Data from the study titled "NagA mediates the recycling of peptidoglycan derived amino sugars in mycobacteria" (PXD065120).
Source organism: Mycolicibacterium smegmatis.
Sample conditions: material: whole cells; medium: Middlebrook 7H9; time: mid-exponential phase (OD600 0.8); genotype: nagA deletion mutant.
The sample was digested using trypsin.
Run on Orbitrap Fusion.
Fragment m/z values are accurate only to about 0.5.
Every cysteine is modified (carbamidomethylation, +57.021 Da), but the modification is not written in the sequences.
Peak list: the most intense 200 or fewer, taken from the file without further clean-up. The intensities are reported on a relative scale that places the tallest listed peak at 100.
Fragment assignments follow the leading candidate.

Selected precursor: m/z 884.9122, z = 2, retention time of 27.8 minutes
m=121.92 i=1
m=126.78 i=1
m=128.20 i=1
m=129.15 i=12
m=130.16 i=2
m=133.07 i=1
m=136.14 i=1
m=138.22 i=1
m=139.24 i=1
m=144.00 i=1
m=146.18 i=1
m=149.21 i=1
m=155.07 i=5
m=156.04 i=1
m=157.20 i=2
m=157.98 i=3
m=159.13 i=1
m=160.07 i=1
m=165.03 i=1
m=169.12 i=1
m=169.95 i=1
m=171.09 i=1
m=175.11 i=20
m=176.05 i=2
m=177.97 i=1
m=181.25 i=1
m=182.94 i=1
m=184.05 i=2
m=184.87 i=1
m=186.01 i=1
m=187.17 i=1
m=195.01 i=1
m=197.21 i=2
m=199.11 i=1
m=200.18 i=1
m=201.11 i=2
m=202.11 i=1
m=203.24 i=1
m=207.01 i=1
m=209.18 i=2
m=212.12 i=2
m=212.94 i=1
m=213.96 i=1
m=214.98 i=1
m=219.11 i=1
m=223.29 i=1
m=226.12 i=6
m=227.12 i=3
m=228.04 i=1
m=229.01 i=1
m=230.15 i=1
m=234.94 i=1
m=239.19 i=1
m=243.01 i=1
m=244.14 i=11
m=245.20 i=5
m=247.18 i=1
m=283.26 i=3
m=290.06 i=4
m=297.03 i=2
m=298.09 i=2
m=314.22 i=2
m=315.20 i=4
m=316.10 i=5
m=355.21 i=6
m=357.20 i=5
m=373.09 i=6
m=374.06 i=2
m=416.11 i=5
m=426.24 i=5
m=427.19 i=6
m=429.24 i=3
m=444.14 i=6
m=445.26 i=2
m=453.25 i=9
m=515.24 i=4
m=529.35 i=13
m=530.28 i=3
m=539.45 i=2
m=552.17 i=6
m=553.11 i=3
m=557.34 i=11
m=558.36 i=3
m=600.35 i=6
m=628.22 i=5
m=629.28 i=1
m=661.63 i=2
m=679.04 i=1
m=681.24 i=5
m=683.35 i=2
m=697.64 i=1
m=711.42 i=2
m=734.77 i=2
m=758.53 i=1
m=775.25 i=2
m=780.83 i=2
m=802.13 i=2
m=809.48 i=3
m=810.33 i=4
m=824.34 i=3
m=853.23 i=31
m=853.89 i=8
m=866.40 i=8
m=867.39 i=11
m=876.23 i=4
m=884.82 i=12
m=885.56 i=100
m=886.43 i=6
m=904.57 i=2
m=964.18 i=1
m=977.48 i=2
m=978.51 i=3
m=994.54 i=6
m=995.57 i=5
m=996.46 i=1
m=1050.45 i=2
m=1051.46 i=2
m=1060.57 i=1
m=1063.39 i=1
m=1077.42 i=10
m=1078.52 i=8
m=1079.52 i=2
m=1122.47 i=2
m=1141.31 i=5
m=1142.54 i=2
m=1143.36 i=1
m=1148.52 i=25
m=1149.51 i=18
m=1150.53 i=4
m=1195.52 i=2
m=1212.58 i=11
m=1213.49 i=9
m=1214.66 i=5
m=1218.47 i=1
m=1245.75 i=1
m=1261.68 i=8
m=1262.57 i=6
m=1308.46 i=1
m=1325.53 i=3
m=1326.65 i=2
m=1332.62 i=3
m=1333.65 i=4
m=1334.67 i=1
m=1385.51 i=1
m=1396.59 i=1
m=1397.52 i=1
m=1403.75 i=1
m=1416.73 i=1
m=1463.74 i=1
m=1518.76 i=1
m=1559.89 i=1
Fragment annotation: 157.20 = y(1)-H2O, 175.11 = y(1), 226.12 = b(2)-H2O, 244.14 = b(2), 290.06 = y(2), 355.21 = b(3)-H2O, 373.09 = b(3), 374.06 = b(3) M+1, 426.24 = b(4)-H2O, 427.19 = b(4)-NH3, 444.14 = b(4), 445.26 = b(4) M+1, 453.25 = y(3), 529.35 = a(5), 552.17 = y(4), 553.11 = y(4) M+1, 557.34 = b(5), 558.36 = b(5) M+1, 600.35 = a(6), 628.22 = b(6), 629.28 = b(6) M+1, 681.24 = y(5), 775.25 = b(7), 809.48 = y(6), 866.40 = y(7), 876.23 = prec-H2O^2, 977.48 = y(8)-NH3, 994.54 = y(8), 995.57 = y(8) M+1, 1060.57 = a(10), 1195.52 = y(10)-NH3, 1212.58 = y(10), 1213.49 = y(10) M+1, 1325.53 = y(11), 1326.65 = y(11) M+1, 1396.59 = y(12), 1397.52 = y(12) M+1
Matches:
1. KDEAIAM[Oxidation]QGQEVYDR, near certain
Modified residues: oxidation on M7; Mass error: +0.0 ppm; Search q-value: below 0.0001; Organism: Mycolicibacterium smegmatis; Measured neutral mass: 1767.810 Da; Residues whose order the peaks leave open: K1-D2